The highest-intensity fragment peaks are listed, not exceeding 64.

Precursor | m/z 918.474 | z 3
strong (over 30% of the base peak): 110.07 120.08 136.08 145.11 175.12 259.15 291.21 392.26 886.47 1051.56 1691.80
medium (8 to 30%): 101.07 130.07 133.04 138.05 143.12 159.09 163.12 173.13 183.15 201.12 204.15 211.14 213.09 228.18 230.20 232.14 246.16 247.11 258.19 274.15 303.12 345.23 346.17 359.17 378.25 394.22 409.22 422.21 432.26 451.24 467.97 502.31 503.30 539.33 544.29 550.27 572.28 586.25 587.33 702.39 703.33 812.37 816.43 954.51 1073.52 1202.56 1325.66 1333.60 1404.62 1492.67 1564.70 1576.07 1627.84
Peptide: (itraq4)-NYQFDFLRPQHSLFNYFTK(itraq4)
Match probability: 99%
Elemental formula: C126[13C]6H185N31[15N]2O32 | Calculated mass: 2752.4005 Da | Intensity explained: 39% | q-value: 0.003 | Neutral mass: 2752.400 Da | Residues whose order the peaks leave open: F4-D5, F6-P9, Q10-F14
Peak assignments: y1 = 291.21, whole tag = 145.11, immonium Y = 136.08, y2 = 392.26, immonium F = 120.08, immonium H = 110.07, b1 = 259.15, b2 = 422.21, b3 = 550.27, y4 = 702.39, b5 = 812.37, y3 = 539.33, a2 = 394.22, immonium Q = 101.07, b9 = 1325.66, y5 = 816.43

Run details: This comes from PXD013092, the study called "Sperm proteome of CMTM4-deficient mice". The sample is from Mus musculus. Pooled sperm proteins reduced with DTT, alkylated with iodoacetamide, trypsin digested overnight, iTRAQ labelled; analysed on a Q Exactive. Recorded for this sample: material: sperm; itraq mix: Cmtm4 knockout and wild type. Digestion: trypsin. The spectra were recorded on Q Exactive.